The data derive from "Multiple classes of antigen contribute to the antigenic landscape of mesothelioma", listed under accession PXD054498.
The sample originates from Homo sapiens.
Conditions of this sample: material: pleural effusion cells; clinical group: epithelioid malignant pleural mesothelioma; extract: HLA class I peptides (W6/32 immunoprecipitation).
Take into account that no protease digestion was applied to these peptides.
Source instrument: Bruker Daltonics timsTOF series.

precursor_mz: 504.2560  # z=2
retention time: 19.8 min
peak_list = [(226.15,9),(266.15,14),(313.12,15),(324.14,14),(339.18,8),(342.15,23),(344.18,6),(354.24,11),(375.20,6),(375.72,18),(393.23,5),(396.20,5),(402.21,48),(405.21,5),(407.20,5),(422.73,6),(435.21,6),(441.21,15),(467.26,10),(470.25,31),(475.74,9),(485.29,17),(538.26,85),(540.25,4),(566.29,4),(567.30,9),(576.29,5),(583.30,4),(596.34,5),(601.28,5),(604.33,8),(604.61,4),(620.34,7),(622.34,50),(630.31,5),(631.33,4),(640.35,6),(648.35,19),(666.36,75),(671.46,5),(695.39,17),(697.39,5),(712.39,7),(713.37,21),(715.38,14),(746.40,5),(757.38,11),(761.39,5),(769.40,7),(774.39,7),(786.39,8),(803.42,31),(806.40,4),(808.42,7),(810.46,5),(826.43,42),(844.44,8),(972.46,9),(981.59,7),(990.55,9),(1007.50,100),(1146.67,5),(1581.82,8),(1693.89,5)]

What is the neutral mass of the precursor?
Result 1006.497 Da; calc: (m/z − 1.00728) × 2.

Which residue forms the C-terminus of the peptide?
It is tyrosine (Y).

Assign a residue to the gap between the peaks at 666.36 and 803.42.
The gap amounts to 137.06; the matching residue is histidine (H) at residue mass 137.06.

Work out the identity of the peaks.
ion	m/z
y2+ +MY	313.12
y3+ +K	441.21
y4+ +P	538.26
y5+ +K	666.36
y6+ +H	803.42
y6++	402.21
y7++ +F	475.74
b3+ +GFH	342.15
b4+ +K	470.25
b5+ +P	567.30
b6+ +K	695.39
b7+ +M	826.43
y6-NH3+	786.39
b3-H2O+	324.14
b7-H2O+	808.42
b7-NH3++	405.21
precursor+	1007.50
int(KP)	226.15
int(KPK)	354.24
int(KPKM)	485.29

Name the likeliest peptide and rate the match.
GFHKPKMY
Probability correct: 0.99
Alternatives: none

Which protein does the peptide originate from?
SIN3-HDAC complex-associated factor (SINHCAF, Q9NP50), residues 3 to 10.

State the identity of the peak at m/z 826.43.
It is b7+ at m/z 826.43: the first 7 residues (GFHKPKM), charge 1+.